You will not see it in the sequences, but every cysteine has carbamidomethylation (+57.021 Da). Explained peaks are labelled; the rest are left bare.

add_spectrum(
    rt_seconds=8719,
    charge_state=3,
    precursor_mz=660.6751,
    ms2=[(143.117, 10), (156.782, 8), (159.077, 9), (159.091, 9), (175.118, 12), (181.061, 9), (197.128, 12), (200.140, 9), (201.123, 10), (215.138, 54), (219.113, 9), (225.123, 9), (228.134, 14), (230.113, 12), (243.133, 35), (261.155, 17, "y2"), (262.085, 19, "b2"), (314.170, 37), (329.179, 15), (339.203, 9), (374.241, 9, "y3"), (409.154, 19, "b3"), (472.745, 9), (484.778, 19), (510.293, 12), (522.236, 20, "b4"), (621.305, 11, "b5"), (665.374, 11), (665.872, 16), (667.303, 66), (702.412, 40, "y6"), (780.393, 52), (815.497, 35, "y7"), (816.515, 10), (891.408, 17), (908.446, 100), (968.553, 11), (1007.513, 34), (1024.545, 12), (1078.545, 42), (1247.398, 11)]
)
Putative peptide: NM(ox)FLVGEGDSVITQVLNK [90%]
Modifications: oxidation on M2
Theoretical neutral mass: 1979.0034 Da
Precursor mass error: +0.0 ppm
Share of listed intensity explained: 20%
Backbone bonds with an ion: 8 of 17
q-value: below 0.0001
Protein: PC4 and SFRS1-interacting protein (Psip1, Q99JF8)
Position in protein: 423-440
Taxon: Mus musculus
Measured neutral mass: 1979.003 Da
Residues the ladder does not order: N1-M2, G6-V11, T13-V15, N17-K18

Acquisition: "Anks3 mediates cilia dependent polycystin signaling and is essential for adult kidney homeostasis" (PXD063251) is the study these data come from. This sample is of Mus musculus origin. Anti-Anks3 immunoprecipitation with Protein G magnetic beads; SDS-PAGE, 75 kDa band excised, in-gel reduction, alkylation and trypsin digestion; nanoACQUITY C18 nanoLC, Orbitrap HCD MS/MS, label-free quantitation, triplicate injections. Experimental condition: strain: Pkd1 flox/flox; Pax8rtTA; TetOCre; material: primary kidney cell culture; extract: anti-Anks3 immunoprecipitate, 75 kDa gel band. Digest: trypsin. The peptides were measured on Q Exactive Plus.